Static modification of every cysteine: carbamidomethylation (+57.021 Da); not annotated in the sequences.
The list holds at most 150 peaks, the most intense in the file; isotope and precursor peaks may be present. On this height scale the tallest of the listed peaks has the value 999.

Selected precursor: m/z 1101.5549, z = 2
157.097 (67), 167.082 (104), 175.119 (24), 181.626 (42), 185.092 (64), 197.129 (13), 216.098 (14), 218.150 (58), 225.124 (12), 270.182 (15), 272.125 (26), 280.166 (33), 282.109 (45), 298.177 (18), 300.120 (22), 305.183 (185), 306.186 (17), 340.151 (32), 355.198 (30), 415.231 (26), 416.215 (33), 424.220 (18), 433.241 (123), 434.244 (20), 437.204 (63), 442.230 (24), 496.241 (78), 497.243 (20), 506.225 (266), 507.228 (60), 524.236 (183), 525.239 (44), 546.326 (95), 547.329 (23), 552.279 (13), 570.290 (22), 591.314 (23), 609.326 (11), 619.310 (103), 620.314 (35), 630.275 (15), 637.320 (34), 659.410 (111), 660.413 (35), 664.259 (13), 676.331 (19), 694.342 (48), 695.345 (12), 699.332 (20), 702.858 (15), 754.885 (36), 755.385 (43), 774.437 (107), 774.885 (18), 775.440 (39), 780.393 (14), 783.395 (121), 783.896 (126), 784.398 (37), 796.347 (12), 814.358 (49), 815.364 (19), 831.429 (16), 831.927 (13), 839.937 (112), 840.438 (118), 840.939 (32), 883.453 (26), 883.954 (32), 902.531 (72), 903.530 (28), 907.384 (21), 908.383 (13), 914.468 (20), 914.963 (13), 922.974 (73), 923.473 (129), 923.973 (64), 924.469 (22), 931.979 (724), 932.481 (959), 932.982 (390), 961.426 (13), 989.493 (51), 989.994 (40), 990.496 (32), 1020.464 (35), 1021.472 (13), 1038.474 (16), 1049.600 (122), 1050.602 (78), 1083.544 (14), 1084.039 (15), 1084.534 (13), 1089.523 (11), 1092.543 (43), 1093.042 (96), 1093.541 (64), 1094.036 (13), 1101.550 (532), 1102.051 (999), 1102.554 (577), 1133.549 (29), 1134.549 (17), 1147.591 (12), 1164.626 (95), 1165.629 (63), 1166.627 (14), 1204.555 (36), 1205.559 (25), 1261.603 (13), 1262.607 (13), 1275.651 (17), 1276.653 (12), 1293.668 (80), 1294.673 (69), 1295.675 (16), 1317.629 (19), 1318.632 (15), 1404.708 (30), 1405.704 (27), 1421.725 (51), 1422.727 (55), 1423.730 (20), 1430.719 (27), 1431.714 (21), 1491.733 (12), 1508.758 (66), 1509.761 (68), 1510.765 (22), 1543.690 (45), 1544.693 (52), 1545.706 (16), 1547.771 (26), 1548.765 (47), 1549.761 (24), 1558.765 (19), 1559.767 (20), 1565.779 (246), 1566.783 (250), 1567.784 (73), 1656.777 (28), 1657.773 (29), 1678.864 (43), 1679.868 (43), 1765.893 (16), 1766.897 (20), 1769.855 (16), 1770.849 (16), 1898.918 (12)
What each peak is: 157.097: PS-CO internal, 167.082: PS-H2O internal, 185.092: PS internal, 197.129: a2, 216.098: SQ internal, 218.150: y2, 225.124: b2, 280.166: PSL-H2O internal, 282.109: DPS-H2O internal, 298.177: PSL internal, 300.120: DPS internal, 305.183: y3, 306.186: y3 M+1, 340.151: b3, 355.198: PSLG internal, 415.231: y4-H2O, 416.215: y4-NH3, 433.241: y4, 434.244: y4 M+1, 437.204: b4, 442.230: PSLGS internal, 496.241: a5, 497.243: a5 M+1, 506.225: b5-H2O, 507.228: b5-H2O M+1, 524.236: b5, 525.239: b5 M+1, 546.326: y5, 547.329: y5 M+1, 570.290: PSLGSQ internal, 609.326: a6, 619.310: b6-H2O, 620.314: b6-H2O M+1, 637.320: b6, 659.410: y6, 660.413: y6 M+1, 676.331: b7-H2O, 694.342: b7, 695.345: b7 M+1, 702.858: y12-NH3^2, 754.885: y13^2, 755.385: y13^2 M+1, 774.437: y7, 774.885: y14-NH3^2, 775.440: y7 M+1, 783.395: y14^2, 783.896: y14^2 M+1, 784.398: y14^2 M+2, 831.429: y15-NH3^2, 831.927: y15-NH3^2 M+1, 839.937: y15^2, 840.438: y15^2 M+1, 840.939: y15^2 M+2, 883.453: y16^2, 883.954: y16^2 M+1, 902.531: y8, 903.530: y8 M+1, 922.974: y17-H2O^2, 923.473: y17-NH3^2, 923.973: y17-NH3^2 M+1, 924.469: y17-NH3^2 M+2, 931.979: y17^2, 932.481: y17^2 M+1, 932.982: y17^2 M+2, 989.493: y18^2, 989.994: y18^2 M+1, 990.496: y18^2 M+2, 1020.464: b10-H2O, 1021.472: b10-H2O M+1, 1038.474: b10, 1049.600: y9, 1050.602: y9 M+1, 1092.543: precursor-H2O^2, 1093.042: precursor-NH3^2, 1093.541: precursor-NH3^2 M+1, 1094.036: precursor-NH3^2 M+2, 1101.550: precursor^2, 1102.051: precursor^2 M+1, 1102.554: precursor^2 M+2, 1147.591: y10-NH3, 1164.626: y10, 1165.629: y10 M+1, 1166.627: y10 M+2, 1275.651: y11-H2O, 1276.653: y11-H2O M+1, 1293.668: y11, 1294.673: y11 M+1, 1295.675: y11 M+2, 1404.708: y12-NH3, 1405.704: y12-NH3 M+1, 1421.725: y12, 1422.727: y12 M+1, 1423.730: y12 M+2, 1491.733: y13-NH3, 1508.758: y13, 1509.761: y13 M+1, 1510.765: y13 M+2, 1543.690: b14, 1544.693: b14 M+1, 1545.706: b14 M+2, 1547.771: y14-H2O, 1548.765: y14-NH3, 1549.761: y14-NH3 M+1, 1565.779: y14, 1566.783: y14 M+1, 1567.784: y14 M+2, 1656.777: b15, 1657.773: b15 M+1, 1678.864: y15, 1679.868: y15 M+1, 1765.893: y16, 1766.897: y16 M+1, 1769.855: b16, 1770.849: b16 M+1
Ranking:
* [-17.0265]-QIDPSLGSQEDFKDLLQSAK (confident)
Elemental formula: C96H152N24O35
Precursor error: +4.6 ppm
Bond coverage: 17 of 19
Neutral mass: 2201.095 Da

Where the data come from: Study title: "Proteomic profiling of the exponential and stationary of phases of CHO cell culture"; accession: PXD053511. The origin of the sample is Cricetulus griseus. Sample details: strain: CHO-K1GS (non-antibody producing); material: cell pellet; medium: CD FortiCHO with 4 mM L-glutamine; treatment: cycloheximide before harvest; dose: 100 µg/ml for 5 min; time: 96 h (exponential phase). Proteins were subjected to digestion with trypsin. Instrument used: Orbitrap Eclipse. Fragmentation used: HCD.